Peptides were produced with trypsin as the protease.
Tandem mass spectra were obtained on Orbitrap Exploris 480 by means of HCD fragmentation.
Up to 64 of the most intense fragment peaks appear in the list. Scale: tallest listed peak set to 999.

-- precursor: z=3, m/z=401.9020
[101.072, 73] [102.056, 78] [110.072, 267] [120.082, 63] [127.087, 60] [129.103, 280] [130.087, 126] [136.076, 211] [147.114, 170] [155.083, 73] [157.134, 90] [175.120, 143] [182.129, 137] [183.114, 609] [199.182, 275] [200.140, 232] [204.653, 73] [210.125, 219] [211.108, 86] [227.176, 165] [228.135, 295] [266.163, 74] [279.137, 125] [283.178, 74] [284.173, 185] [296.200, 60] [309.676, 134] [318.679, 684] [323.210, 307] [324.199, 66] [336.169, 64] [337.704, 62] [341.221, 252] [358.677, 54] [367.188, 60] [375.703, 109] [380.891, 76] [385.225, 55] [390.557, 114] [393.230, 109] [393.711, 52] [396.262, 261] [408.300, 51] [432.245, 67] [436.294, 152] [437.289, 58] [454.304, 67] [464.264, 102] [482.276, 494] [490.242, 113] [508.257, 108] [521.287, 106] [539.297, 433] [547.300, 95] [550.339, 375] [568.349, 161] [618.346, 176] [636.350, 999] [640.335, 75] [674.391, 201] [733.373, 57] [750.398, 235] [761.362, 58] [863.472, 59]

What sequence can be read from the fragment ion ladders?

The precursor sits at m/z 401.9020 with charge 3+, so the neutral mass is 1202.684 Da.

y ladder, starting at 19.018 for water plus a proton, read from the C-terminus:
y1 147.114: +128.096 = K
y2 284.173: +137.059 = H
y3 385.225: +101.052 = T
y4 482.276: +97.051 = P
y5 539.297: +57.021 = G
y6 636.350: +97.053 = P
y7 750.398: +114.048 = N
y8 863.472: +113.074 = L/I
From the last y ion up to MH+: 340.22 = a gap that this step does not resolve

b ions: N-terminus first, starting mass one proton (1.007):
b2 228.135: +227.128 = a gap that may be A + R, or L/I + N, or Q + V (this step gives no order)
b3 341.221: +113.086 = L/I
b4 454.304: +113.083 = L/I
b5 568.349: +114.045 = N

The steps fix <227.128>LLNPGPTHK, where a mass stands for residues that they leave open. Each L may be isoleucine.

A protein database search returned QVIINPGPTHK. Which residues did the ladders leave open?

227.128 Da is QV, whose residues add up to 227.127.
Peptide mass: 1202.677 Da (calculated).

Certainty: secure
Matched peaks: {"101.07": "a1", "110.07": "imm H", "127.09": "internal PG-CO", "129.10": "y1-H2O", "130.09": "y1-NH3", "147.11": "y1", "155.08": "internal PG", "199.18": "internal II-CO", "200.14": "a2", "210.13": "b2-H2O", "211.11": "b2-NH3", "227.18": "internal II", "228.14": "b2", "266.16": "y2-H2O", "284.17": "y2", "309.68": "y6-H2O 2+", "318.68": "y6 2+", "323.21": "b3-H2O", "324.20": "b3-NH3", "336.17": "internal PTH", "341.22": "b3", "367.19": "y7-NH3 2+", "375.70": "y7 2+", "385.23": "y3", "432.25": "y8 2+", "436.29": "b4-H2O", "454.30": "b4", "464.26": "y4-H2O", "482.28": "y4", "490.24": "internal PGPTH", "521.29": "y5-H2O", "539.30": "y5", "550.34": "b5-H2O", "568.35": "b5", "618.35": "y6-H2O", "636.35": "y6", "733.37": "y7-NH3", "750.40": "y7", "863.47": "y8"}